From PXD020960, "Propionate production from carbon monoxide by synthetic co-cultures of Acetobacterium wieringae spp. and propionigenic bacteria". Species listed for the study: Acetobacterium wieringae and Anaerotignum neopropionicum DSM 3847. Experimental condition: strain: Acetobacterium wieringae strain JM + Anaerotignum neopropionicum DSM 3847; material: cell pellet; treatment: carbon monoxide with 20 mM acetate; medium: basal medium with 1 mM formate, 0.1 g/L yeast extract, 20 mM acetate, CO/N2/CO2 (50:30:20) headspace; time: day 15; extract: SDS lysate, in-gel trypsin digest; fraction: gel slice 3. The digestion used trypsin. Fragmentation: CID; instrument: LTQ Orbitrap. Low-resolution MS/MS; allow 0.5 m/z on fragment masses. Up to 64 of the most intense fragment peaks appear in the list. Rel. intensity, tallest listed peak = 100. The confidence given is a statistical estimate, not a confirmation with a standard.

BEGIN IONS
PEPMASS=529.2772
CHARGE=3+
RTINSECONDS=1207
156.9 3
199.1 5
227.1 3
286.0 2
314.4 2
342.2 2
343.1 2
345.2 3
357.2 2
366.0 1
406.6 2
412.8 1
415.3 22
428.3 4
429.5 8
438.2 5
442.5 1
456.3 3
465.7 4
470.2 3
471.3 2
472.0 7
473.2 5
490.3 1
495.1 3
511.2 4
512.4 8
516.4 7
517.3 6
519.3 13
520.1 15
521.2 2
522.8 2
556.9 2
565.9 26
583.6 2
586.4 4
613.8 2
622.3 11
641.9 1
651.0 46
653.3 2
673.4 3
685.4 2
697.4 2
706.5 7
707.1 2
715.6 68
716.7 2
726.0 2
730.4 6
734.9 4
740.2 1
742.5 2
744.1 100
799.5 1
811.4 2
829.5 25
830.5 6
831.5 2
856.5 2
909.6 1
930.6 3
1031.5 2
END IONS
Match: VGEGIVTTVGSSQSHK, 0.99
Modifications: none; Error: -0.6 ppm; Bonds covered: 11 of 15
Annotation: 415.3 = y8^2 or y12^3; 456.3 = b5; 465.7 = y9^2; 516.4 = y10^2; 565.9 = y11^2; 586.4 = y5; 622.3 = y12^2; 651.0 = y13^2; 673.4 = y6; 715.6 = y14^2; 730.4 = y7; 744.1 = y15^2; 829.5 = y8; 830.5 = y8 M+1; 930.6 = y9